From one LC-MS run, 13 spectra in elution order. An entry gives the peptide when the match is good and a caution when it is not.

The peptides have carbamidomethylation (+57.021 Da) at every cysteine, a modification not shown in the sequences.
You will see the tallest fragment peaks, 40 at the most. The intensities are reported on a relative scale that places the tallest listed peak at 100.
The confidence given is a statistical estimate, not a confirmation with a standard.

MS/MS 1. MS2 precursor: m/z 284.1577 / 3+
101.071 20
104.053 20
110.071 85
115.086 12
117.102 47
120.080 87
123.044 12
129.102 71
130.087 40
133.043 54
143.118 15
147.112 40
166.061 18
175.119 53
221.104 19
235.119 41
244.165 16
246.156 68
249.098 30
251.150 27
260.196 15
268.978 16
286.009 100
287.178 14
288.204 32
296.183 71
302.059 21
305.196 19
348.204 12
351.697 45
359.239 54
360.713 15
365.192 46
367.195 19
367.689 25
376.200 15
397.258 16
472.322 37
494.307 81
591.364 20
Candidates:
  VCPPHLK - almost certain
Modifications: only the fixed ones; Theoretical neutral mass: 849.4531 Da; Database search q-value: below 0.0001; Residues whose order the peaks leave open: none
Annotated peaks:
110.071	imm H
129.102	y1-H2O
130.087	y1-NH3
133.043	imm C(cam)
147.112	y1
260.196	y2
296.183	y5++
348.204	internal PHL
367.689	y6-NH3++
376.200	y6++
397.258	y3
494.307	y4
591.364	y5

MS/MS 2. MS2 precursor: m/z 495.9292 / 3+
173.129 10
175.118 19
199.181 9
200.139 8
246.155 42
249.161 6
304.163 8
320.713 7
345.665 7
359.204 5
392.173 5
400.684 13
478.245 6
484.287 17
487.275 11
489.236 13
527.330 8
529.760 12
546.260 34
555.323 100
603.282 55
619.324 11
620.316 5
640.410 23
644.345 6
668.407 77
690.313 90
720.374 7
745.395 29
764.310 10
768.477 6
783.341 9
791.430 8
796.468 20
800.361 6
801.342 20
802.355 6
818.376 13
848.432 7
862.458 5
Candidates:
  VRVEALQSGGGQER - almost certain
Modifications: none; Theoretical neutral mass: 1484.7696 Da; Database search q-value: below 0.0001; Residues whose order the peaks leave open: V1-E4, G11-Q12
Annotated peaks:
175.118	y1
304.163	y2
345.665	y7++
400.684	y8-H2O++
484.287	b4
489.236	y4
527.330	a5
546.260	y5
555.323	b5
603.282	y6
640.410	a6
668.407	b6
690.313	y7
796.468	b7
800.361	y8-H2O
801.342	y8-NH3
818.376	y8

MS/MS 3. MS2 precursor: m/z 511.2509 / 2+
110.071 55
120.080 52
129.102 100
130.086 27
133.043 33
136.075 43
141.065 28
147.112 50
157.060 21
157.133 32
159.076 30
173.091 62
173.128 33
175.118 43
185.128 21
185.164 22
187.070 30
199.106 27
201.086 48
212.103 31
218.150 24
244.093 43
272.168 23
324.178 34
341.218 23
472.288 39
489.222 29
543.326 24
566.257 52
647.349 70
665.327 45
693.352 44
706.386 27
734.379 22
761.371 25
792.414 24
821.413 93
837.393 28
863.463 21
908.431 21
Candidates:
  GEEYAPISR - almost certain
Modifications: none; Theoretical neutral mass: 1020.4876 Da; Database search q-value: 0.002; Residues whose order the peaks leave open: G1-E2, P6-S8
Annotated peaks:
136.075	imm Y
159.076	a2
175.118	y1
187.070	b2
272.168	y5++
472.288	y4
543.326	y5
706.386	y6

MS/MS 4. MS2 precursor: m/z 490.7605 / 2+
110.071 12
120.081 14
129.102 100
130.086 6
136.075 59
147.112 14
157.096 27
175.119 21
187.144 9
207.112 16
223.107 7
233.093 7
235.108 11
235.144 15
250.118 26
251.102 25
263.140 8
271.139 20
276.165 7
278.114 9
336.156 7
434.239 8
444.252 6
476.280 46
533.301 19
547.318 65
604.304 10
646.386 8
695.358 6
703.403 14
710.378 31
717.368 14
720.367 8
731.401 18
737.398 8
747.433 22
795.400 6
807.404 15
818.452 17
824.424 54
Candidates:
  GVNYASITR - almost certain
Modifications: none; Theoretical neutral mass: 979.5087 Da; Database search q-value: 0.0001; Residues whose order the peaks leave open: G1-V2, S6-I7
Annotated peaks:
129.102	a2
136.075	imm Y
157.096	b2
175.119	y1
207.112	internal YA-CO
235.108	internal YA
250.118	internal NY-CO
271.139	b3
276.165	y2
278.114	internal NY
476.280	y4
547.318	y5
710.378	y6
807.404	y7-NH3
824.424	y7

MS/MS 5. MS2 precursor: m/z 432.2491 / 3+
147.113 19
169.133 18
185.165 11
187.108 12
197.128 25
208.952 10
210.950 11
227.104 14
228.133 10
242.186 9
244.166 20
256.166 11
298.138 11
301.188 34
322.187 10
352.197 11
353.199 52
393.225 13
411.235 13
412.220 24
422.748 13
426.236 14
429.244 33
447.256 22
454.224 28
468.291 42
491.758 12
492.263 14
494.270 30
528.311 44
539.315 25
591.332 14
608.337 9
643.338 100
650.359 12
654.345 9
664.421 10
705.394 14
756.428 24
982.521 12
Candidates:
  IKAPELDVQGPK - almost certain
Modifications: none; Theoretical neutral mass: 1293.7293 Da; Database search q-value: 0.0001; Residues whose order the peaks leave open: P4-E5
Annotated peaks:
147.113	y1
197.128	b4-NH3++
227.104	internal PE
228.133	internal VQ
242.186	b2
244.166	y2
298.138	internal APE
301.188	y3
411.235	y4-H2O
412.220	y4-NH3
426.236	internal KAPE
429.244	y4
491.758	y9++
492.263	y9++ iso1
528.311	y5
539.315	b5
591.332	y11++
643.338	y6
756.428	y7
982.521	y9

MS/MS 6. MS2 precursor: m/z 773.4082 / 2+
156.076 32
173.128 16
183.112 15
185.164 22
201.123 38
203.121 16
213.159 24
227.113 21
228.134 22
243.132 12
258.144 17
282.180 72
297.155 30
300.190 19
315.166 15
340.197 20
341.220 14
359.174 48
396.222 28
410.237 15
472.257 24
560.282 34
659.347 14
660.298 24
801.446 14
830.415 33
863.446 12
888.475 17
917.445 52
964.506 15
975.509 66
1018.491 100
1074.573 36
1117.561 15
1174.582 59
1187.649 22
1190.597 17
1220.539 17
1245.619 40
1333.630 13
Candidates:
  MVQLVSSGVENALAK - highly likely
Modifications: none; Theoretical neutral mass: 1544.8232 Da; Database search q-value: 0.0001; Residues whose order the peaks leave open: M1-Q3, G8-K15
Annotated peaks:
201.123	y2-NH3
203.121	a2
282.180	internal LVS-H2O
300.190	internal LVS
341.220	internal VQL
359.174	b3
472.257	b4
801.446	y8
888.475	y9
975.509	y10
1074.573	y11
1187.649	y12

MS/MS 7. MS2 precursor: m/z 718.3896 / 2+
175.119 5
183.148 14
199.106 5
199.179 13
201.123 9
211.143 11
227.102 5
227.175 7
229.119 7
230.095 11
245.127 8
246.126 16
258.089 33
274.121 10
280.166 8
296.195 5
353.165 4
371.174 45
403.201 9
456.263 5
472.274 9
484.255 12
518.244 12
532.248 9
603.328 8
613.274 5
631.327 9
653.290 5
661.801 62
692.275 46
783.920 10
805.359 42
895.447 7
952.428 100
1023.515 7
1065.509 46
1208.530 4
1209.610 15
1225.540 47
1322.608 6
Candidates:
  LLSVQQDFTSGLK - highly likely
Modifications: none; Theoretical neutral mass: 1434.7718 Da; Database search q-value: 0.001; Residues whose order the peaks leave open: S3-V4, Q6-K13
Annotated peaks:
199.179	a2
227.175	b2
296.195	b3-H2O
895.447	y8
1023.515	y9
1209.610	y11
Likely co-fragmented peptide: LPCIFICENNR, charge 2, m/z 718.34; its peaks: y1 175.119, b2 211.143, b3 371.174, b4 484.255, y4 532.248, b5 631.327, y5 692.275, y6 805.359, y7 952.428, y8 1065.509, y9 1225.540

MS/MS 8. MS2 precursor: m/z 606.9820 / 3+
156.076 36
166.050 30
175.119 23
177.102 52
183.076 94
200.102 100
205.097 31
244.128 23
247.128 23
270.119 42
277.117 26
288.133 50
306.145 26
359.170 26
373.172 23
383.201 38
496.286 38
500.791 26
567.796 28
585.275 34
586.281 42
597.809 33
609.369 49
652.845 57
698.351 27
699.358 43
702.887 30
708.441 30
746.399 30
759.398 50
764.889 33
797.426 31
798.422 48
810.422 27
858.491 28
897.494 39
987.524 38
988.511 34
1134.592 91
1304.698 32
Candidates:
  AQESVGIFEVTHQFVK - highly likely
Modifications: none; Theoretical neutral mass: 1817.9312 Da; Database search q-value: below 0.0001; Residues whose order the peaks leave open: A1-Q2, E3-V5, G6-I7, V10-K16
Annotated peaks:
183.076	b2-NH3
200.102	b2
244.128	internal SVG
373.172	internal ESVG
567.796	y9++
652.845	y11++
810.422	y14++
858.491	y7
987.524	y8
1134.592	y9
1304.698	y11

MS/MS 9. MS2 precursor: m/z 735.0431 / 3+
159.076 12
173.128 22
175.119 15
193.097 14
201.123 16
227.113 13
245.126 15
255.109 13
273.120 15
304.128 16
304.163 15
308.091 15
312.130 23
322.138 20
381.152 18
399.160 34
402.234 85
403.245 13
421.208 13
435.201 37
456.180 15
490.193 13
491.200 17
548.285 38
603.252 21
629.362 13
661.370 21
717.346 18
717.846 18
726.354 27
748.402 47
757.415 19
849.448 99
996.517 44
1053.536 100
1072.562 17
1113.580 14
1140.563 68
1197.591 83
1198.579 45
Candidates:
  GYTVLGVEGDVQEVQQVPASK - highly likely
Modifications: none; Theoretical neutral mass: 2202.1168 Da; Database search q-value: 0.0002; Residues whose order the peaks leave open: G1-T3, L5-V11, Q12-V14, Q16-V17, P18-K21
Annotated peaks:
193.097	a2
304.128	b3-H2O
322.138	b3
402.234	y4
421.208	b4
548.285	y10-H2O++
629.362	y6
757.415	y7
1113.580	y10

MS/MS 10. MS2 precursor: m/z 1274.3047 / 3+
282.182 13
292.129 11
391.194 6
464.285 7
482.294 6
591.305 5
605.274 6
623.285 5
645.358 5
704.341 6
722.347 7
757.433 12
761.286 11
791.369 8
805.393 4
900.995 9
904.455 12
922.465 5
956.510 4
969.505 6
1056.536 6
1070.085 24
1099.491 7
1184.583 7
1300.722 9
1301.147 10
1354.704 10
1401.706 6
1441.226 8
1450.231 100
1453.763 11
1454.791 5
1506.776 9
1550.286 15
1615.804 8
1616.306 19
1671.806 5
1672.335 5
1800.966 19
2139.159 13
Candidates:
  VTVYQMSLPSDSTGTDPIQPHIVGIQSPDQQAALAR - highly likely
Modifications: none; Theoretical neutral mass: 3819.9102 Da; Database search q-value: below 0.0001; Residues whose order the peaks leave open: V1-Q5, S10-D16, P17-Q19, P20-I22, G24-I25, P28-D29, Q30-R36
Annotated peaks:
282.182	b3-H2O
292.129	internal YQ
391.194	internal VYQ
591.305	b5
704.341	b6-H2O
722.347	b6
757.433	y7
791.369	b7-H2O
900.995	y17++
904.455	b8-H2O
922.465	b8
956.510	y18-NH3++
969.505	y9
1056.536	y10
1070.085	y20++
1184.583	y11
1354.704	y13
1401.706	y27++
1441.226	y28-H2O++
1450.231	y28++
1453.763	y14
1506.776	y29++
1550.286	y30++
1615.804	y31++
1616.306	y31++ iso1
1800.966	y17
2139.159	y20

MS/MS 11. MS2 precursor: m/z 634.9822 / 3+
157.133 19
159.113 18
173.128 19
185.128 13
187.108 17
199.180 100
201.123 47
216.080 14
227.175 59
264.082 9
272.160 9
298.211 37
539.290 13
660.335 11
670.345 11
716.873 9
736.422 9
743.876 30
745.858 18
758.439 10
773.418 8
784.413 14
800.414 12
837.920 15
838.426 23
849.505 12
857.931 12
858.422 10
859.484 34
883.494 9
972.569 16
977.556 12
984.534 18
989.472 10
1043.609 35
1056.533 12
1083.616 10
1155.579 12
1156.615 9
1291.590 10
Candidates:
  LLAALMDDDVGSGEDLLR - about even
Annotated peaks:
199.180	a2
227.175	b2
298.211	b3
Likely co-fragmented peptide: LLAITELLQQK, charge 2, m/z 635.39; its peaks: y6 758.439, y7 859.484, y8 972.569, y9 1043.609

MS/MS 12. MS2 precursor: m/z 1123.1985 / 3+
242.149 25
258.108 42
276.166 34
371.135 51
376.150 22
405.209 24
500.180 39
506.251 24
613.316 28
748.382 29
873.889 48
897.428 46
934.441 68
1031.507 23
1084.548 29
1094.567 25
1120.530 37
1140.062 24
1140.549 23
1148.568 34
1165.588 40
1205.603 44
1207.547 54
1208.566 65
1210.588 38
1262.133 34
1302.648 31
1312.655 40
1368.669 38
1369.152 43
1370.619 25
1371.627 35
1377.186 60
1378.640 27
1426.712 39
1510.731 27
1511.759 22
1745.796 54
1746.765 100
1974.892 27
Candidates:
  LGALEEPDVTGQLADLPDYYSWGEELTETR - highly likely
Modifications: none; Theoretical neutral mass: 3366.5780 Da; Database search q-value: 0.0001; Residues whose order the peaks leave open: L1-A3, L4-E6, P7-Q12, L13-Y19, G23-E24, E25-L26, T29-R30
Annotated peaks:
242.149	b3
276.166	y2
376.150	internal PDY
405.209	y3
506.251	y4
613.316	b6
748.382	y6
934.441	y8
1120.530	y9
1207.547	y10
1210.588	b12
1369.152	y24-H2O++
1370.619	y11
1371.627	y11 iso1

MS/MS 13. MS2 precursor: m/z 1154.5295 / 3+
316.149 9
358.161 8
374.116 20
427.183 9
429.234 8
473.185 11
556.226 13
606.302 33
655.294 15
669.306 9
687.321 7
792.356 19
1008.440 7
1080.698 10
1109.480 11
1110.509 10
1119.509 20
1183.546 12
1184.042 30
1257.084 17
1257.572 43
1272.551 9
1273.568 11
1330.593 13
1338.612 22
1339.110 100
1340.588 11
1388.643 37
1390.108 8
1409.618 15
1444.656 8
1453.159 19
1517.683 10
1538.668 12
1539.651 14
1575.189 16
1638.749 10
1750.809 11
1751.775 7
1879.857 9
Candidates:
  LSIDEEVYFENLMQLVEHYTTDADGLCTR - highly likely
Modifications: only the fixed ones; Theoretical neutral mass: 3460.5803 Da; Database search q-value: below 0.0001; Residues whose order the peaks leave open: L1-D4, E10-Q14, L15-V16, T21-D22, A23-D24, G25-R29
Annotated peaks:
316.149	internal SID
358.161	internal IDE
429.234	b4
473.185	internal DEEV
606.302	y5
669.306	b6-H2O
687.321	b6
792.356	y7
1008.440	y9
1109.480	y10
1110.509	y19-NH3++
1183.546	y20++
1184.042	y20++ iso1
1257.084	y21++
1272.551	y11
1338.612	y22++
1409.618	y12
1538.668	y13
1750.809	y15

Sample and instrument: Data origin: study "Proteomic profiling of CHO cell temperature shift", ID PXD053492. This sample is of Cricetulus griseus origin. Recorded for this sample: strain: CHO-K1 (monoclonal antibody producing); material: cells; medium: SFM-II; treatment: temperature shift to 31 °C. Digestion of the proteins employed trypsin. Which instrument and fragmentation? Orbitrap Eclipse and HCD.